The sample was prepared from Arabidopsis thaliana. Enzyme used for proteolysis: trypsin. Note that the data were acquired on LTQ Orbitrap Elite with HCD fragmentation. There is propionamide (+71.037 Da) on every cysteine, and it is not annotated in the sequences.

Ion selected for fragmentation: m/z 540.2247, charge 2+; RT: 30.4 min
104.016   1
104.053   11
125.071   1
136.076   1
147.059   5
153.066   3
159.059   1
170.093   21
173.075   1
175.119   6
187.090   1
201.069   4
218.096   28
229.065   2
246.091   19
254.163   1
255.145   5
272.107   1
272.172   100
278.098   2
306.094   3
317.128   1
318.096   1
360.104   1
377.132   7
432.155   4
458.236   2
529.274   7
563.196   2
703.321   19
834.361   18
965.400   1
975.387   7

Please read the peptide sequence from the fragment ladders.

At charge 2+, a precursor m/z of 540.2247 gives a neutral mass of 1078.435 Da.

y series, read from the C-terminus, starting from water plus a proton (19.018):
y1 175.119: +156.101 = R
y2 272.172: +97.053 = P
y 458.236: +186.064 = a mass that would fit W, or A + D, or E + G
y 529.274: +71.038 = A
y 703.321: +174.047 = C(+71.04)
y 834.361: +131.040 = M
y 965.400: +131.039 = M
Delta mass, final y ion to intact peptide (MH+): 114.04 = N

b series, reading in from the N-terminus, initial value a proton (1.007):
b2 246.091: +245.084 = a mass that would fit A + C(+71.04), or M + N
b3 377.132: +131.041 = M

From these steps alone: NMMCA<gap 186.064>PR.

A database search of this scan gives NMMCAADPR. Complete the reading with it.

Gap 186.064 -> AD (186.064)
Calculated mass 1078.436 Da; observed 1078.435 Da.

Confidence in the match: 0.99
Interpreted peaks:
* 175.119 = y1
* 272.172 = y2
* 458.236 = y4
* 529.274 = y5
* 703.321 = y6
* 834.361 = y7
* 965.400 = y8
* 246.091 = b2
* 377.132 = b3
* 254.163 = y2-H2O
* 255.145 = y2-NH3
* 229.065 = b2-NH3
* 360.104 = b3-NH3
* 218.096 = a2
* 278.098 = int MC-CO
* 306.094 = int MC
* 317.128 = int CAA
* 432.155 = int CAAD
* 104.053 = imm M